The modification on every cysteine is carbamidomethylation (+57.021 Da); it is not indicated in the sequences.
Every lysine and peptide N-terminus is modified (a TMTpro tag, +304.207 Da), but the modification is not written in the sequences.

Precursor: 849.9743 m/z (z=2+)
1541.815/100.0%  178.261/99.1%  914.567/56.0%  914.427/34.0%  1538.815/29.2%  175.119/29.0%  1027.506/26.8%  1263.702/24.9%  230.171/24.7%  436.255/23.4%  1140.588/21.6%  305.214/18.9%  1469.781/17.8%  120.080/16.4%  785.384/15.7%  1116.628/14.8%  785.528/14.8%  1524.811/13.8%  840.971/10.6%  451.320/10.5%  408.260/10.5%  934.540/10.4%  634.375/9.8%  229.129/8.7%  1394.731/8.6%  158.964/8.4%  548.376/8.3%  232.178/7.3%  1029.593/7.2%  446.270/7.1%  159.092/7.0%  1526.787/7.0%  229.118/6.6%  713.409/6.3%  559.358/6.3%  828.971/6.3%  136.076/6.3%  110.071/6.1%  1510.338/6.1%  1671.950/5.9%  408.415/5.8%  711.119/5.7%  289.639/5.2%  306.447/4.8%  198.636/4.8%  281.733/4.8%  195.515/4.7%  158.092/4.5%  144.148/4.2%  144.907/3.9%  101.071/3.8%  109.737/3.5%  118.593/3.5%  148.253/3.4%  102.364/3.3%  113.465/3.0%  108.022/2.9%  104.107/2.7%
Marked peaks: 175.119 y1, 446.270 y4, 559.358 y5, 785.528 y7, 914.567 y8, 1029.593 y9, 1116.628 y10, 1263.702 y11, 436.255 b1, 785.384 b4, 914.427 b5, 1027.506 b6, 1140.588 b7, 1524.811 b11, 158.092 y1-NH3, 229.129 y2-NH3, 408.260 a1, 840.971 parent-H2O++, 120.080 immonium F, 305.214 cleaved tag
Best hit: MFSDEILLSLAR
Conf.: near certain
Modifications: only the fixed ones
Chemical formula: C70[13C]7H128N16[15N]2O22S
Calculated mass: 1697.9347 Da
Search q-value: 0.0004
Protein's organism: Mus musculus
Measured neutral mass: 1697.934 Da

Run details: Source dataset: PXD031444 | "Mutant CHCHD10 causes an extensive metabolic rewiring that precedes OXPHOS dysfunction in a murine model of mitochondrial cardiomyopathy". The origin of the sample is Mus musculus. Conditions of this sample: material: heart. The peptides result from digestion with trypsin. The instrument was Orbitrap Fusion Lumos, and the fragmentation method was HCD.